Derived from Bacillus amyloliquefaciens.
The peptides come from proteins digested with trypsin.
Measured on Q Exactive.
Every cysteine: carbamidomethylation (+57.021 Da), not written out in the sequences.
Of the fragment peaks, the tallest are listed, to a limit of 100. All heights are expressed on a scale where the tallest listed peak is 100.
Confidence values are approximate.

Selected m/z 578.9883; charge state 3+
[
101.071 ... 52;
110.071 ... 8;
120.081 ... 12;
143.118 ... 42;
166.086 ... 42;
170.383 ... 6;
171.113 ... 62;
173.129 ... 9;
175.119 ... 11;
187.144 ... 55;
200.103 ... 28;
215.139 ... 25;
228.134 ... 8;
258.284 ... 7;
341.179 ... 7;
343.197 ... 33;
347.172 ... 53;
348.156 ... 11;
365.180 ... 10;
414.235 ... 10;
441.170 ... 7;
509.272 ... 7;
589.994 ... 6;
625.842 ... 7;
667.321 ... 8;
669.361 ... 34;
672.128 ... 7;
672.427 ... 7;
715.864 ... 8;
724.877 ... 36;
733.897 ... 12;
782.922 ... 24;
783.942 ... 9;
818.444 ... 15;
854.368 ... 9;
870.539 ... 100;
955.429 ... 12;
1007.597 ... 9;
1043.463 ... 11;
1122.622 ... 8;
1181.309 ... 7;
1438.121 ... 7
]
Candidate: VAVQSQDHPTALVLTR, 99%
Modifications: none
Chemical formula: C75H127N23O24
Matched intensity: 59%
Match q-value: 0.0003
Organism: Bacillus amyloliquefaciens
Measured neutral mass: 1733.943 Da
Residues whose order the peaks leave open: V3-Q4, P9-T15
Matched peaks: y(8)+ at 870.539; b(2)+ at 171.113; internal LT-CO at 187.144; immonium Q at 101.071; a(2)+ at 143.118; y(13)-NH3++ at 724.877; y(12)++ at 669.361; internal LT at 215.139; y(14)++ at 782.922; y(15)++ at 818.444; y(1)+ at 175.119; y(9)+ at 1007.597; y(10)+ at 1122.622; immonium H at 110.071; internal VQ at 228.134; y(11)++ at 625.842